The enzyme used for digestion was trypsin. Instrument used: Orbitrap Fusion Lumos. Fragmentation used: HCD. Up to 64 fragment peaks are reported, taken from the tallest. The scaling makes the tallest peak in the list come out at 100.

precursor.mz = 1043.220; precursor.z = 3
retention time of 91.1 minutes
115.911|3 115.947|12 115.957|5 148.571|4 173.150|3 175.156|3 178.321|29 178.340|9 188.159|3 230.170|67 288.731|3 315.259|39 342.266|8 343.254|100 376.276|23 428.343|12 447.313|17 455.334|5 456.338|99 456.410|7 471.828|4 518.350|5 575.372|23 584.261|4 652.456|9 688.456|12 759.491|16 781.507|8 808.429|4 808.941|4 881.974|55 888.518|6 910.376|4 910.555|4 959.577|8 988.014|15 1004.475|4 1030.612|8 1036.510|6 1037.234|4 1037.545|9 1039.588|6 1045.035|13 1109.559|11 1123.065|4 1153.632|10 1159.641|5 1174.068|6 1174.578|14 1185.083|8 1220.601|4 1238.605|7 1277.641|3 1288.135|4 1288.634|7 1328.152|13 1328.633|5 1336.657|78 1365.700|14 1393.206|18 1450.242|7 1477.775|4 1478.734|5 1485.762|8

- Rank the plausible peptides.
  (tmt)-IIPVEEENPDFWNREAAEALGAAK(tmt), near certain

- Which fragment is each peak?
  230.170 (cleaved tag), 315.259 (a(1)), 343.254 (b(1)), 376.276 (y(1)), 428.343 (a(2)), 447.313 (y(2)), 456.338 (b(2)), 518.350 (y(3)), 575.372 (y(4)), 652.456 (b(4)), 688.456 (y(5)), 759.491 (y(6)), 781.507 (b(5)), 881.974 (y(14) 2+), 910.555 (b(6)), 959.577 (y(8)), 988.014 (y(16) 2+), 1030.612 (y(9)), 1037.545 (precursor-NH3 3+), 1039.588 (b(7)), 1045.035 (y(17) 2+), 1109.559 (y(18) 2+), 1153.632 (b(8)), 1159.641 (y(10)), 1174.068 (y(19) 2+), 1174.578 (y(19) 2+ 13C), 1185.083 (b(18) 2+), 1220.601 (b(19) 2+), 1238.605 (y(20) 2+), 1288.135 (y(21) 2+), 1288.634 (y(21) 2+ 13C), 1328.152 (y(22)-NH3 2+), 1336.657 (y(22) 2+), 1365.700 (b(10)), 1393.206 (y(23) 2+)